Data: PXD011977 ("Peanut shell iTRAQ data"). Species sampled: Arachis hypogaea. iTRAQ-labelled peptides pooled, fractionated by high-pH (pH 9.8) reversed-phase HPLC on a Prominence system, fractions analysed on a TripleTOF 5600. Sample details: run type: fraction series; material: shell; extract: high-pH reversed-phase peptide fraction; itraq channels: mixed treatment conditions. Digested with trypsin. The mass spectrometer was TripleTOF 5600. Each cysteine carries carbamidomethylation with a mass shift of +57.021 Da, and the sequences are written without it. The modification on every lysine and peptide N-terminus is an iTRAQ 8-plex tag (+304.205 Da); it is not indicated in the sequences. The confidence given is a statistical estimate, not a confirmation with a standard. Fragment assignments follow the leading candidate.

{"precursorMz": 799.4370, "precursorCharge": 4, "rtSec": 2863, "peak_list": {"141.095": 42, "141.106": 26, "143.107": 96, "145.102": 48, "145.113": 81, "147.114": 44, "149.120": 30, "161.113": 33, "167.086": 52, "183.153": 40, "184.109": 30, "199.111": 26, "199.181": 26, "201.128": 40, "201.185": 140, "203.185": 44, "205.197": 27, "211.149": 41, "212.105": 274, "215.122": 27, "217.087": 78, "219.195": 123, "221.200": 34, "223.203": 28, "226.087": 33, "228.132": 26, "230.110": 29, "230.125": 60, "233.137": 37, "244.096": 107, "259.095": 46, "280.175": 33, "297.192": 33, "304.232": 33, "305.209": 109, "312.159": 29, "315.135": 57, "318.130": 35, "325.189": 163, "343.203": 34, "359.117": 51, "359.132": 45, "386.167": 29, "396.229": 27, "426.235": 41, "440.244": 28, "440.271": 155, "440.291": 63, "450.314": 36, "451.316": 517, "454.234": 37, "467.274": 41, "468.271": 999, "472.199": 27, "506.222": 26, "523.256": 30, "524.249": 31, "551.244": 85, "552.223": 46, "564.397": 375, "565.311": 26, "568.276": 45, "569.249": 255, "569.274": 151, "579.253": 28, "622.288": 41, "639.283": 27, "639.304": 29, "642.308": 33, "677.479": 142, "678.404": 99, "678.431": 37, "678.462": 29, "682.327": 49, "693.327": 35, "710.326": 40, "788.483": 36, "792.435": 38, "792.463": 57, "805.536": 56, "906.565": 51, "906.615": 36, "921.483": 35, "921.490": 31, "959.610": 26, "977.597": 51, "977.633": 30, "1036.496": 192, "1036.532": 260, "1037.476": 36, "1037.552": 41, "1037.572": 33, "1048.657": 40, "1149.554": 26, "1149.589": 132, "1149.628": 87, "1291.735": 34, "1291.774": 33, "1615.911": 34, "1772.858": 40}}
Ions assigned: {"y1": 451.32, "y2": 564.40, "y3": 677.48, "y4": 805.54, "y6": 977.63, "y7": 1048.66, "y9": 1291.74, "y12": 1615.91, "b1": 468.27, "b3": 678.40, "b4": 792.46, "b5": 921.49, "b6": 1036.53, "b7": 1149.59, "y6-18": 959.61, "b13-18": 1772.86, "a1": 440.27, "int. NED": 359.12, "int. LNED": 472.20, "int. PLNED": 569.25, "int. PNINEA": 639.30, "whole tag": 305.21}
Best hit: YPLNEDLLTDTPNINEAATQLIK
Match confidence: high, 99%
Modifications: only the fixed ones | Theoretical neutral mass: 3193.7332 Da | Bonds covered: 14 of 22 | Protein match: Sulfite reductase [ferredoxin], chloroplastic (Ahy_B03g067018, A0A445A5G2) | Taxon: Arachis hypogaea | Neutral mass: 3193.719 Da | Order not shown by the fragments: P2-L3, L8-T11, P12-I14, N15-E16, A18-T19